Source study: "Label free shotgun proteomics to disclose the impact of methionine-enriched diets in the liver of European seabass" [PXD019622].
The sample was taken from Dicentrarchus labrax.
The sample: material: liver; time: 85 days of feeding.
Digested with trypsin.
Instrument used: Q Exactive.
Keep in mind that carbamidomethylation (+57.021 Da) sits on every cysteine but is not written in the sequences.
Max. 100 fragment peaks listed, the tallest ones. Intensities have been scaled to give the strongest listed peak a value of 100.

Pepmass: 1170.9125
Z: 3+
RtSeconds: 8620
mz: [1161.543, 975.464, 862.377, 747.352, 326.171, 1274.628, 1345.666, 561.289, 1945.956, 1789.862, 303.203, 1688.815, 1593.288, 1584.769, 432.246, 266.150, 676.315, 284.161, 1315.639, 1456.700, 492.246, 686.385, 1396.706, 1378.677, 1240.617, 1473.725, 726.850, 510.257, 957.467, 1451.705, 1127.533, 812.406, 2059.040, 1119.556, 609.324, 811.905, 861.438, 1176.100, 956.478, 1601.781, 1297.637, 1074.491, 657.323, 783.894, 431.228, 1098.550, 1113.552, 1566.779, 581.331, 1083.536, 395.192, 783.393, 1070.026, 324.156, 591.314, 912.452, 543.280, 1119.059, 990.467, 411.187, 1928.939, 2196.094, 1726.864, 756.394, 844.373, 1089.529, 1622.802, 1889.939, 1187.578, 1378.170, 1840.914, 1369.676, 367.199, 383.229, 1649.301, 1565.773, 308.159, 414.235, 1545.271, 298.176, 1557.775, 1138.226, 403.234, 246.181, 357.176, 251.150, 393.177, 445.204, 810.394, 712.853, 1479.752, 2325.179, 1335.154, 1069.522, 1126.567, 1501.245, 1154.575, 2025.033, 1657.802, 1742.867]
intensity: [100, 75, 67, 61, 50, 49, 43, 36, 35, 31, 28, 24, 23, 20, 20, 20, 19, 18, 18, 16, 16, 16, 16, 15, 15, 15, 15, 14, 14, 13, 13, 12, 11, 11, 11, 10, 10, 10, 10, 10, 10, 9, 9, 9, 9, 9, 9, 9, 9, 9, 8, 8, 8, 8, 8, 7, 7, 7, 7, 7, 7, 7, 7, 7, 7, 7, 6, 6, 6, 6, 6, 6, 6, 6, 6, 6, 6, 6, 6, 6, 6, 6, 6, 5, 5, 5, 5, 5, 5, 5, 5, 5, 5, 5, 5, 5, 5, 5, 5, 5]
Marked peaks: y2 +VK 246.181 | y3 +G 303.203 | y4 +E 432.246 | y5 +E 561.289 | y6 +D 676.315 | y7 +A 747.352 | y8 +D 862.377 | y9 +L 975.464 | y10 +W 1161.543 | y11 +L 1274.628 | y12 +A 1345.666 | y13 +Q 1473.725 | y14 +Q 1601.781 | y15 +S 1688.815 | y16 +T 1789.862 | y18 +GV 1945.956 | y19 +L 2059.040 | y20 +H 2196.094 | y20++ 1098.550 | y25++ 1378.170 | y26++ +F 1451.705 | y27++ +V 1501.245 | y29++ +PS 1593.288 | y30++ +E 1657.802 | b3 +VPE 326.171 | b5 +PS 510.257 | b6 +V 609.324 | b7 +F 756.394 | b10 +SCA 1074.491 | b11 +L 1187.578 | b12 +Q 1315.639 | b13++ +H 726.850 | b14 +L 1565.773 | b14++ 783.393 | b15 +G 1622.802 | b15++ 811.905 | b16++ +V 861.438 | b20++ 1083.536 | b21++ +A 1119.059 | y4-H2O 414.235 | y5-H2O 543.280 | y8-H2O 844.373 | y13-NH3 1456.700 | y14-NH3 1584.769 | y18-NH3 1928.939 | y30-NH3++ 1649.301 | b3-H2O 308.159 | b5-H2O 492.246 | b6-H2O 591.314 | b12-H2O 1297.637 | a3 298.176 | a6 581.331 | internal HL 251.150 | internal PSV-H2O 266.150 | internal PSV 284.161 | internal PEP 324.156 | internal PEPS 411.187 | internal PSVF 431.228 | internal TSQQ 445.204 | internal PEPSVF 657.323 | b14++ isotope 783.894 | b15++ isotope 812.406 | b21++ isotope 1119.556 | y25++ isotope 1378.677 | b14 isotope 1566.779
Proposed sequence: VPEPSVFSCALQHLGVTSQQALWLDADEEGVK - 0.99
PTMs: only the fixed ones | Formula: C155H240N40O51S | Mass error: +0.6 ppm | Bond coverage: 26 of 31 | Source protein: AB hydrolase-1 domain-containing protein (ephx2, A0A8C4DTQ7) | Taxon: Dicentrarchus labrax | Neutral mass: 3509.716 Da | Order taken from the database: V1-P2, P4-S5, S8-A10, V31-K32